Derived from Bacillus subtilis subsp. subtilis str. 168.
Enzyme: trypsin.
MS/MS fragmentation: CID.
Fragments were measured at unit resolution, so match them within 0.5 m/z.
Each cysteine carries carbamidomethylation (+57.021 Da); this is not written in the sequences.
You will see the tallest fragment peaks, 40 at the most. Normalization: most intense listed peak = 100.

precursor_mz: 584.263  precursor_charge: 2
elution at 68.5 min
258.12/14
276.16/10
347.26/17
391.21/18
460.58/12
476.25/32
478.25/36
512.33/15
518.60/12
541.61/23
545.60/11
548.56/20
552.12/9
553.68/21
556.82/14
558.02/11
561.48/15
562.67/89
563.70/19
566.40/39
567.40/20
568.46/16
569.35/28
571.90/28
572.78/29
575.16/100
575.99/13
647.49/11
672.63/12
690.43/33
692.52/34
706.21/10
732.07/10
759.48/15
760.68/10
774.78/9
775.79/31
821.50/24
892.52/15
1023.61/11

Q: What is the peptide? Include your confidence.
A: (carb)-TMAELTSDEK (90%)

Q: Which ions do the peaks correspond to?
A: 391.21: y3, 478.25: y4, 692.52: y6, 821.50: y7, 892.52: y8, 1023.61: y9, 512.33: y9^2, 347.26: b3, 476.25: b4, 690.43: b6, 258.12: b2-18, 759.48: b7-18, 276.16: b2 or y2, 575.16: prec-18^2

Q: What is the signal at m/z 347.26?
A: m/z 347.26 is identified as b3, representing the first 3 residues (TMA), charge 1+.